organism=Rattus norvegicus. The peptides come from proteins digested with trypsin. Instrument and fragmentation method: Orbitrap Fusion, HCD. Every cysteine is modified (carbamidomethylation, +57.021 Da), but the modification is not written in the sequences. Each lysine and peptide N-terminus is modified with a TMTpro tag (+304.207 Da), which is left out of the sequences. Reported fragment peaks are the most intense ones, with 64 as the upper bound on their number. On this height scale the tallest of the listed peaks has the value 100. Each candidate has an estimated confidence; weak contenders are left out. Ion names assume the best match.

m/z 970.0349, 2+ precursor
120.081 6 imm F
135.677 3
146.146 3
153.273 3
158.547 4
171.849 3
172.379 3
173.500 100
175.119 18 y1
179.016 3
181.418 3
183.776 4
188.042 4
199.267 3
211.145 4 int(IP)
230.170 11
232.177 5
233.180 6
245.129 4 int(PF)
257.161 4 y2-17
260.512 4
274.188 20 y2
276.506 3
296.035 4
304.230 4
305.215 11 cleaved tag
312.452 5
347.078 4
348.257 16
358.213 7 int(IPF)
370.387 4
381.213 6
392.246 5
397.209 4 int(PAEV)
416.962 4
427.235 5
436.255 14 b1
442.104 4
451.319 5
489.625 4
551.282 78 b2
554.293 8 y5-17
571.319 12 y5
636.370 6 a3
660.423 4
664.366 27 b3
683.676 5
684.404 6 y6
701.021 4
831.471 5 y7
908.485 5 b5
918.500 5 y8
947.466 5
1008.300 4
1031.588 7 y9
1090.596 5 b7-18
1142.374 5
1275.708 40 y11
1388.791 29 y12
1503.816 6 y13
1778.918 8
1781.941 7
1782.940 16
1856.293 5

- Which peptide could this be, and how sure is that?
  MDIPFLSFLPAEVR, 99%

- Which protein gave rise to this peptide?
  NADH dehydrogenase [ubiquinone] 1 alpha subcomplex subunit 13 (Yjefn3, A0ABK0LD16), residues 242 to 255.

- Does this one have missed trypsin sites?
  The peptide contains none.

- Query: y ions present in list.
  y1, y2, y5, y6, y7, y8, y9, y11, y12 and y13.